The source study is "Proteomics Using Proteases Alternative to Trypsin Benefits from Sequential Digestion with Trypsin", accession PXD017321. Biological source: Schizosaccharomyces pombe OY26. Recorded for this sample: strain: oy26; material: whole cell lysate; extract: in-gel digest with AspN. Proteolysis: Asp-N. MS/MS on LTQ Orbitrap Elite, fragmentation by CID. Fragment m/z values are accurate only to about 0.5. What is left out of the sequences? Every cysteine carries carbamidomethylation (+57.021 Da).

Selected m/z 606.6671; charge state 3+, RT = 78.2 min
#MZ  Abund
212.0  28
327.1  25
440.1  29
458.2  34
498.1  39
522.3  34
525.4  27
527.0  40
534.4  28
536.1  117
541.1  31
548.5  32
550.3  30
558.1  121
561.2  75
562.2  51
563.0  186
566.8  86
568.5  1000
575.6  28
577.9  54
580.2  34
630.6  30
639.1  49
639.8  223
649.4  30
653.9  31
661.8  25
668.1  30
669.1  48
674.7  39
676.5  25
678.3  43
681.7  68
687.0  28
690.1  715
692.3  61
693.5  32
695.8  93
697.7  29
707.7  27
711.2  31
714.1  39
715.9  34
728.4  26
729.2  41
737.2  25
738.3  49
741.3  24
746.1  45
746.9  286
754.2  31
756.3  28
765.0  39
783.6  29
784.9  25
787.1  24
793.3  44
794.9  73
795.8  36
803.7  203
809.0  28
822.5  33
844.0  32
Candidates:
1) DPNLTYAKSLVARVDR - 99%
Molecular formula: C79H132N24O25; Calculated monoisotopic mass: 1816.9795 Da; Precursor error: -0.0 ppm; Intensity explained: 55%; Cleavages seen: 6 of 15; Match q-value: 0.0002; Species: Schizosaccharomyces pombe; Neutral mass: 1816.979 Da; Residues whose order the peaks leave open: A7-R16
Peak assignments:
ion	m/z
b3	327.1
b4	440.1
y14³⁺	536.1
y10²⁺	558.1
y15³⁺	568.5
y11²⁺	639.8
y12²⁺	690.1
y13²⁺	746.9
y14²⁺	803.7